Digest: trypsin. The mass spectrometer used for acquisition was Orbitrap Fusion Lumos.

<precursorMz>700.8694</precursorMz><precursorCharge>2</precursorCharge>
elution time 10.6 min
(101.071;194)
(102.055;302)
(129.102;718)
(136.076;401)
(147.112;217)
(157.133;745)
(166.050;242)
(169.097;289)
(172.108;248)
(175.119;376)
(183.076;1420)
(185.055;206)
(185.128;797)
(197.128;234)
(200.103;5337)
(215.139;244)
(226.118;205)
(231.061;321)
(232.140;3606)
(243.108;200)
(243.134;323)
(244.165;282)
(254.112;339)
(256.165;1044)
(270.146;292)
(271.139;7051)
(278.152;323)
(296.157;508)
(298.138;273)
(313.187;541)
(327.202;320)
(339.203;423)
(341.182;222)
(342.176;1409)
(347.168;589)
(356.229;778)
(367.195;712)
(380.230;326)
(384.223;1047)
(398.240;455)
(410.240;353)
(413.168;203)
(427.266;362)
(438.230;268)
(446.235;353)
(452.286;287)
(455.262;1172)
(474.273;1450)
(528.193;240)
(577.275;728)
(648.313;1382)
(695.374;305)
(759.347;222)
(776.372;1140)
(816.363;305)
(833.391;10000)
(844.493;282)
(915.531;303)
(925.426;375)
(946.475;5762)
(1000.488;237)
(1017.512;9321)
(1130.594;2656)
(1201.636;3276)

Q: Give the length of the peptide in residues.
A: 14 residues in total.

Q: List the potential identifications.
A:
  AQAIAIGQAMVDGR [secure]

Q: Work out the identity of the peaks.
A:
- 175.119: y1
- 232.140: y2
- 347.168: y3
- 446.235: y4
- 577.275: y5
- 648.313: y6
- 776.372: y7
- 833.391: y8
- 946.475: y9
- 1017.512: y10
- 1130.594: y11
- 1201.636: y12
- 200.103: b2
- 271.139: b3
- 384.223: b4
- 455.262: b5
- 759.347: y7-NH3
- 816.363: y8-NH3
- 1000.488: y10-NH3
- 183.076: b2-NH3
- 254.112: b3-NH3
- 367.195: b4-NH3
- 438.230: b5-NH3
- 172.108: a2
- 356.229: a4
- 427.266: a5
- 157.133: internal AI-CO
- 185.128: internal AI
- 256.165: internal AIA
- 313.187: internal QAI
- 101.071: Q immonium